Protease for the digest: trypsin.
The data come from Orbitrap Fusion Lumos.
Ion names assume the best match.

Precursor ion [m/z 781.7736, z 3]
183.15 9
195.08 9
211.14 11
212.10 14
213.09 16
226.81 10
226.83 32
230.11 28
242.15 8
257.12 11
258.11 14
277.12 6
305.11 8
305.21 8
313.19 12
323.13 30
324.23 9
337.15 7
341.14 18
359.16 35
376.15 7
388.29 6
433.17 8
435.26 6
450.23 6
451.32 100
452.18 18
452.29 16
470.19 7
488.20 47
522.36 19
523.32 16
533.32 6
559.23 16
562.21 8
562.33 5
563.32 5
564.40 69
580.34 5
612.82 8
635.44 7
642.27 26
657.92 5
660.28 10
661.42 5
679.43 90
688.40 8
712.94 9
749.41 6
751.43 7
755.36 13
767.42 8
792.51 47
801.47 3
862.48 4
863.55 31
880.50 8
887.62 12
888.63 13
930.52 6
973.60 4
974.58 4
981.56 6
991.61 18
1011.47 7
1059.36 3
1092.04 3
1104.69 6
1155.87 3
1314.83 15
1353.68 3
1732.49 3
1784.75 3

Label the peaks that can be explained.
- y1, 451.32
- y2, 564.40
- y3, 679.43
- y4, 792.51
- y5, 863.55
- y6, 991.61
- y7, 1104.69
- y9, 1314.83
- y9²⁺, 657.92
- b3, 359.16
- b4, 488.20
- b5, 559.23
- b6, 660.28
- y3-H2O, 661.42
- y6-H2O, 973.60
- y6-NH3, 974.58
- y10-H2O²⁺, 712.94
- b2-H2O, 213.09
- b3-H2O, 341.14
- b4-H2O, 470.19
- b6-H2O, 642.27
- b7-H2O, 755.36
- b9-H2O, 1011.47
- PL-CO internal, 183.15
- PL internal, 211.14
- TQ-H2O internal, 212.10
- TQ internal, 230.11
- LQ internal, 242.15
- QQ internal, 257.12
- QE internal, 258.11
- LQA internal, 313.19
- PLL internal, 324.23
- QPLL internal, 452.29
- PLLQA internal, 523.32
- tag ion, 305.21

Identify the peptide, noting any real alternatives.
* (ac)-STQEATLQQPLLQAIDLK(tmtpro) (99%)

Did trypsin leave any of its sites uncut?
There are none.

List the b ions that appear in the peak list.
b3, b4, b5 and b6.